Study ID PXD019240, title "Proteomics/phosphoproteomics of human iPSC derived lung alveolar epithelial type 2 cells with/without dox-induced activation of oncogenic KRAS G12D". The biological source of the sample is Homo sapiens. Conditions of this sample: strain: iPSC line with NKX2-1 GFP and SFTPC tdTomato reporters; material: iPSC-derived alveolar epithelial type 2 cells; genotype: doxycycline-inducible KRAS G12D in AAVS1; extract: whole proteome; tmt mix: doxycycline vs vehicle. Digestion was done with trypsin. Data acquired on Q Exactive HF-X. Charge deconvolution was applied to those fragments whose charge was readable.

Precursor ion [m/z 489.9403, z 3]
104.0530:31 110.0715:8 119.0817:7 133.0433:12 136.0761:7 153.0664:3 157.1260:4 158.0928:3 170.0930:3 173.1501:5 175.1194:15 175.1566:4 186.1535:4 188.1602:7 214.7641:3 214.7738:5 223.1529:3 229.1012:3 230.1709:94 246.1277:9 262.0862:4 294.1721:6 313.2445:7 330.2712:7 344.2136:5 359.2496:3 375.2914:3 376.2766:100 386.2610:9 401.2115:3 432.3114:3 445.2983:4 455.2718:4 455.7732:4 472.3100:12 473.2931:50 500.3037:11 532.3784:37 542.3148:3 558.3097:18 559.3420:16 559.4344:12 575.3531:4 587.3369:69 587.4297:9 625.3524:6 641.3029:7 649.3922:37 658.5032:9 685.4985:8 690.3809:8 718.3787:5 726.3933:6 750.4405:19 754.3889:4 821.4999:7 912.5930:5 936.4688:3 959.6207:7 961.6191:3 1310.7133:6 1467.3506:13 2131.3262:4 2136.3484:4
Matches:
1) DK(+229.16)NMTC(+57.02)IK(+229.16) - 95%
Mods: a TMT 6/10/11-plex tag on K2, carbamidomethylation on C6 and a TMT 6/10/11-plex tag on K8
Theoretical neutral mass: 1466.7991 Da
Mass error: -0.0 ppm
Matched intensity: 60%
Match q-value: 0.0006
Source protein: DNA topoisomerase 2-beta (TOP2B, Q02880)
Residues: 120-127
Organism: Homo sapiens
Neutral mass: 1466.799 Da
Ion assignments:
- 376.2766: y1+
- 230.1709: tag ion
- 587.3369: b3+
- 473.2931: b2+
- 649.3922: y3+
- 104.0530: immonium M
- 750.4405: y4+
- 559.3420: a3+
- 133.0433: immonium C(cam)
- 472.3100: int(K(+229.16)N)
- 690.3809: a4+
- 294.1721: b3++
- 718.3787: b4+
- 262.0862: int(TC(+57.02))
- 445.2983: a2+
- 401.2115: b5-H2O++
- 359.2496: y1-NH3+